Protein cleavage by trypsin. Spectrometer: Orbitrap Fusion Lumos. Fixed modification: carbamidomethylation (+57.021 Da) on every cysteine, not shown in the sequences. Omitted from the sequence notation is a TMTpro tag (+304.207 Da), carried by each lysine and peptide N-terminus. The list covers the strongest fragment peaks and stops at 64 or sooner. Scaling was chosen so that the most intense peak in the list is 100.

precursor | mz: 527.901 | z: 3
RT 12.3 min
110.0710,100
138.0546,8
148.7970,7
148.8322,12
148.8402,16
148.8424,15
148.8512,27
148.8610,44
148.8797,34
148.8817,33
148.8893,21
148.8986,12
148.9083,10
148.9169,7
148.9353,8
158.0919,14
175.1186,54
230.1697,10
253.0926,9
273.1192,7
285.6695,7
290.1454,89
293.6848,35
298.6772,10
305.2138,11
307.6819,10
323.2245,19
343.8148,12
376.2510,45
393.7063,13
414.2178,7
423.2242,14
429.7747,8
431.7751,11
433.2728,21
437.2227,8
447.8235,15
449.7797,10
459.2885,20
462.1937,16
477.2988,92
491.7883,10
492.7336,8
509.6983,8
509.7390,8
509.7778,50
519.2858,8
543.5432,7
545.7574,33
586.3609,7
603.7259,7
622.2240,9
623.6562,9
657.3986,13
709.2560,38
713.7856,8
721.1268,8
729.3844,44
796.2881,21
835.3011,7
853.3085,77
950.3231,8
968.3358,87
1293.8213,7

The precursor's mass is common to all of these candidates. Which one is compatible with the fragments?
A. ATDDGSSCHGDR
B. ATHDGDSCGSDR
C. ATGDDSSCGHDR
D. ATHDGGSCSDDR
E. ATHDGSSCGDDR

E; ATHDGSSCGDDR. Looking at matched b and y ions, we get 5 for A, 11 for B, 5 for C, 12 for D and 15 for E.

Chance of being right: 99%
Marked peaks: 110.07 = imm H; 477.30 = b2; 290.15 = y2; 968.34 = y9; 853.31 = y8; 175.12 = y1; 376.25 = b1; 729.38 = b4; 709.26 = y6; 796.29 = y7; 459.29 = b2-H2O; 462.19 = y4; 158.09 = y1-NH3; 393.71 = b5 2+; 305.21 = tag ion; 307.68 = b3 2+; 298.68 = b3-H2O 2+; 253.09 = HD internal; 622.22 = y5; 950.32 = y9-H2O; 437.22 = b6 2+; 603.73 = y11 2+; 273.12 = y2-NH3; 835.30 = y8-H2O; 586.36 = a3